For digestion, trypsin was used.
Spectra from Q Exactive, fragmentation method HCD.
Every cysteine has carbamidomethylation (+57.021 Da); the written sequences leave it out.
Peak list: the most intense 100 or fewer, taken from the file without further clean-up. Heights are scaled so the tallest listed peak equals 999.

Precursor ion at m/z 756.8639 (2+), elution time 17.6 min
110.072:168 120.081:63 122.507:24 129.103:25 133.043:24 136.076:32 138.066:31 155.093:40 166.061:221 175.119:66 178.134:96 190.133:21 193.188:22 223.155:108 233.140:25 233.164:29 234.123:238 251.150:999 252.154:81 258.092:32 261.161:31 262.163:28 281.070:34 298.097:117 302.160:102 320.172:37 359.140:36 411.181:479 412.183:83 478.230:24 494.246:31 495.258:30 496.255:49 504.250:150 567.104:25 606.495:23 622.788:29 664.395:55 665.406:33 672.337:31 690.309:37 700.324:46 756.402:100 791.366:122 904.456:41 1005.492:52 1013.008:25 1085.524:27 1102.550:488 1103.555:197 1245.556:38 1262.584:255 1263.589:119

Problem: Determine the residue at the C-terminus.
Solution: Arginine, written R.

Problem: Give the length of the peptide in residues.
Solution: Number of residues: 13.

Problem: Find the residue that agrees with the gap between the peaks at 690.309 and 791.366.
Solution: The gap comes to 101.057. The residue that fits is threonine (T), residue mass 101.048.

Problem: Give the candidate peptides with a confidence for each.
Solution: LHCPTLTADNSQR [0.99]

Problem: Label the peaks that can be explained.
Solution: imm(H) (110.072), imm(C(cam)) (133.043), y1 (175.119), a2 (223.155), b2-H2O (233.140), b2 (251.150), b2 M+1 (252.154), int CP (258.092), int HC (298.097), int CPT (359.140), b3 (411.181), b3 M+1 (412.183), y9-H2O^2 (494.246), y4 (504.250), y11-H2O^2 (622.788), y6 (690.309), y12^2 (700.324), y7 (791.366), y8 (904.456), y9 (1005.492), y10-NH3 (1085.524), y10 (1102.550), y10 M+1 (1103.555), y11-NH3 (1245.556), y11 (1262.584), y11 M+1 (1263.589)

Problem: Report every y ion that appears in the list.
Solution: y1, y4, y6, y7, y8, y9, y10, y11 and y12.

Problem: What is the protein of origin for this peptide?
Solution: Complement C5 isoform X1 (c5, A0A1S3PRG9), residues 403 to 415.

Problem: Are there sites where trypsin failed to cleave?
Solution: Count: 0.

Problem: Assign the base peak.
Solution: The annotation at m/z 251.150 is b2, which stands for the first 2 residues (LH), charge 1+.